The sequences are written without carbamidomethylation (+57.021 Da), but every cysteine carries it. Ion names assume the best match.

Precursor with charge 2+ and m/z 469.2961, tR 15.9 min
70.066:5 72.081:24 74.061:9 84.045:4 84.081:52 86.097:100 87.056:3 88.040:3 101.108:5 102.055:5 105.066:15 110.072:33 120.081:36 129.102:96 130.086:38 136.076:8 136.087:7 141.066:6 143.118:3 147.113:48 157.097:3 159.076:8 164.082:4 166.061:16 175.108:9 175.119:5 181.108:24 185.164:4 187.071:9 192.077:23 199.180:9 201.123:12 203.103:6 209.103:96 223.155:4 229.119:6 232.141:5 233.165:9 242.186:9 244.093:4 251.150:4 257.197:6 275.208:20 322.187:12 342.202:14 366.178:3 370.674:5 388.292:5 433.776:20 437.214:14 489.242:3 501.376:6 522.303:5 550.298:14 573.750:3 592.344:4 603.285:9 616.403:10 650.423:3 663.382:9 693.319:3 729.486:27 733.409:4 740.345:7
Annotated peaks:
  86.10 L/I immonium
  129.10 y1-H2O
  84.08 K-NH3 immonium
  147.11 y1
  130.09 y1-NH3
  110.07 H immonium
  72.08 V immonium
  275.21 y2
  550.30 b5
  437.21 b4
  322.19 int(HAL)
  201.12 a2
  663.38 b6
  501.38 y4
  257.20 y2-H2O
  229.12 b2
  102.06 E immonium
  101.11 K immonium
  522.30 a5
  388.29 y3
  84.05 E-H2O immonium
  366.18 b3
Suggested sequence: VEHALLKK - confident
Calculated mass: 936.5757 Da
Backbone bonds with an ion: 6 of 7
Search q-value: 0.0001
Observed mass: 936.578 Da

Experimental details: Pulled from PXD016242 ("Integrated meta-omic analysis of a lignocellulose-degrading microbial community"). Cells separated from substrate by centrifugation, bead-beating lysis, SDS-PAGE with each lane cut into 16 slices, in-gel trypsin digestion, C18 desalting; nanoLC-MS/MS on Q Exactive, 90 min gradient, data-dependent top-10, label-free quantification. The sample: organism: SEM1b microbial consortium (Ruminiclostridium thermocellum, Coprothermobacter proteolyticus, Methanothermobacter thermautotrophicus and others); material: cells from culture; medium: spruce cellulose medium; time: 23 h. Proteolytic enzyme: trypsin. The mass spectrometer used was Q Exactive, with HCD as the fragmentation method.